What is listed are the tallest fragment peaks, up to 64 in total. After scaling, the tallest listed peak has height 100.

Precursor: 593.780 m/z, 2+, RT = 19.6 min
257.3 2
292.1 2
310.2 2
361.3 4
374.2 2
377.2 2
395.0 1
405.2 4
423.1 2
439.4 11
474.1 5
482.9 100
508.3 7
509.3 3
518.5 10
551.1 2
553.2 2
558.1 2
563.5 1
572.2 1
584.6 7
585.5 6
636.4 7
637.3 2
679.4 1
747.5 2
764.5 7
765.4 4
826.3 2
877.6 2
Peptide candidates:
  C(triox)ASIQKFGER: 45%
  C(triox)ASLQKFGER: 45%
I/L variants: identical fragment masses.
Peaks accounted for under the best match: b3-18 = 292.1 | b3 = 310.2 | y3 = 361.3 | b4-18 = 405.2 | b4 = 423.1 | y7^2 = 439.4 | y8^2 = 482.9 | y4 = 508.3 | y4 iso1 = 509.3 | y9^2 = 518.5 | y5 = 636.4 | y5 iso1 = 637.3 | b6 = 679.4 | y6 = 764.5 | y6 iso1 = 765.4

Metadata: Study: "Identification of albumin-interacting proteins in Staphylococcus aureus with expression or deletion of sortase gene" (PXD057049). The sample derives from Staphylococcus aureus. Conditions of this sample: genotype: srtA deletion; treatment: albumin bait; extract: albumin pull-down. Digestion enzyme: trypsin. The peptide ions were fragmented by CID; the mass spectrometer was LTQ Orbitrap Elite. Fragment masses are of low resolution, good to about 0.5 m/z.